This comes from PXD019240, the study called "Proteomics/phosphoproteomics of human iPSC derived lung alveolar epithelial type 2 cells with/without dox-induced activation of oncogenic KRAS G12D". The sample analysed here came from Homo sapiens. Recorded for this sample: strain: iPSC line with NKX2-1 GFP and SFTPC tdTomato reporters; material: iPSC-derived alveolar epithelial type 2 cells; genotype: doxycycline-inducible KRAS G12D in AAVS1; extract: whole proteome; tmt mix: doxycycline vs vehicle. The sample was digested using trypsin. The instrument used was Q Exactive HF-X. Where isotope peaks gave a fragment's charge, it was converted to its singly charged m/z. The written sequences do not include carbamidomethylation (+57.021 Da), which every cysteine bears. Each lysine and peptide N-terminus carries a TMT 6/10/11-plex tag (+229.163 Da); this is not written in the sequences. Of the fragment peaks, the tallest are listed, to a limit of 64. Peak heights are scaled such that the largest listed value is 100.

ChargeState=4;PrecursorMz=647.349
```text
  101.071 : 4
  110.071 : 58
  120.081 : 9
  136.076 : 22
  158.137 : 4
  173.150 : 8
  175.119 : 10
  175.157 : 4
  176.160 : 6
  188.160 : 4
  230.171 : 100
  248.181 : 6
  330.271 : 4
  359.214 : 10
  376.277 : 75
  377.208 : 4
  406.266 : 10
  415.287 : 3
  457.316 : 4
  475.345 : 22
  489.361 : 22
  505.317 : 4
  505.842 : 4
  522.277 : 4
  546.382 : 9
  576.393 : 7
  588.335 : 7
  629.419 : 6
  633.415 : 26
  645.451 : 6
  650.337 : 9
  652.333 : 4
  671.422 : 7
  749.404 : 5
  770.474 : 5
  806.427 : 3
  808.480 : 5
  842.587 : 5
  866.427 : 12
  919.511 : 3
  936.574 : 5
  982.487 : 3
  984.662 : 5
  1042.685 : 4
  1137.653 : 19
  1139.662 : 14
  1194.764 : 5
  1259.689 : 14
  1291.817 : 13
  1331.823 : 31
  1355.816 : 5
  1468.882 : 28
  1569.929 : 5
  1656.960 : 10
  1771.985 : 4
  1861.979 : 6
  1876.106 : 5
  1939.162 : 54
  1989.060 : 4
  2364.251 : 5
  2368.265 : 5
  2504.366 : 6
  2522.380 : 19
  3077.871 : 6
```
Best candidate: M[+15.9949]FQYDSTHGKFHGTVK
Confidence: 99%
Calculated mass: 2585.3669 Da | Bonds covered: 12 of 15 | Protein: Glyceraldehyde-3-phosphate dehydrogenase (GAPDH, P04406) | Location: 46-61 | Organism: Homo sapiens | Observed mass: 2585.367 Da | Residues the ladder does not order: F2-Q3, G9-F11
Peak annotations: 101.071 (imm. Q), 110.071 (imm. H), 120.081 (imm. F), 136.076 (imm. Y), 230.171 (whole tag), 376.277 (y(1)), 377.208 (b(1)), 475.345 (y(2)), 576.393 (y(3)), 588.335 (b(3)-CH4SO), 633.415 (y(4)), 652.333 (b(3)), 770.474 (y(5)), 866.427 (b(5)-CH4SO), 1331.823 (y(8)), 1468.882 (y(9)), 1569.929 (y(10)), 1656.960 (y(11)), 1771.985 (y(12))